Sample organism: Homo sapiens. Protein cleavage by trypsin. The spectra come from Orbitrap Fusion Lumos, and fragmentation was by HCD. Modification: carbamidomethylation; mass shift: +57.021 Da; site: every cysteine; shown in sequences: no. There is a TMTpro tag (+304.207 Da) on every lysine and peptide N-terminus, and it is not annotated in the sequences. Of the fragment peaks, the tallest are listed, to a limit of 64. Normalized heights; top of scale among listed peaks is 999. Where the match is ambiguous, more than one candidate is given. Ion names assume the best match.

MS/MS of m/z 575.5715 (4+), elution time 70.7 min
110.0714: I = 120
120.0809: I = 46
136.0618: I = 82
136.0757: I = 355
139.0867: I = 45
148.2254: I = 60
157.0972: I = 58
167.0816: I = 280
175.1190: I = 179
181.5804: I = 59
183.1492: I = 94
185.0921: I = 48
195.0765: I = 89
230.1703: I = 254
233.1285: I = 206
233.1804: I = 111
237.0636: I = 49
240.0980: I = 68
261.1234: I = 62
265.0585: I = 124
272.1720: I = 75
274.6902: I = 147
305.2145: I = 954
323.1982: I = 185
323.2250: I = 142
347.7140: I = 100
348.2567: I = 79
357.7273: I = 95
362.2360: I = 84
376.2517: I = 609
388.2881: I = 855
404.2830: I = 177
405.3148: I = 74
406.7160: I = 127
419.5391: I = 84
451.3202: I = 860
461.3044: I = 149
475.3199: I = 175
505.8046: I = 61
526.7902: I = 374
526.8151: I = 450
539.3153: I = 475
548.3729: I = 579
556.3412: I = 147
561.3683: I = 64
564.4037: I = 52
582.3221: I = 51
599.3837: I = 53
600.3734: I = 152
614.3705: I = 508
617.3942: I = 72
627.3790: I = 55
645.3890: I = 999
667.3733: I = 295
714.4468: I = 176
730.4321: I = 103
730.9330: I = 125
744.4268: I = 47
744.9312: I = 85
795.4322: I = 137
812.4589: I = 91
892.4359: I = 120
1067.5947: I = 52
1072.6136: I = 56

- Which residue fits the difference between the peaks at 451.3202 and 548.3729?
  The step is 97.0527; proline (P) has residue mass 97.0528 and matches it.

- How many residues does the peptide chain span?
  Residues: 11.

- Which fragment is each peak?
    451.3202 y1 +K
  548.3729 y2 +P
  274.6902 y2^2+
  406.7160 y4^2+ +PS[Phospho]
  376.2517 b1 +A
  539.3153 b2 +Y
  667.3733 b3 +Q
  795.4322 b4 +Q
  614.3705 b5^2+ +K
  744.4268 b7^2+ +PY
  617.3942 y3-98
  714.4468 y4-98
  357.7273 y4-98^2+
  348.2567 a1
  136.0757 Imm-Y
  305.2145 intact tag

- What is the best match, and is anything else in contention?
    AYQQKPYPS[Phospho]PK, high

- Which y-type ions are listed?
  y1, y2 and y4.

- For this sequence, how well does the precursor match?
  The calculated m/z equals 575.5722; accordingly, the error equals -1.1 ppm.

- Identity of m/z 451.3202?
  The peak at m/z 451.3202 comes from y1, that is, the last residue (K), charge 1+.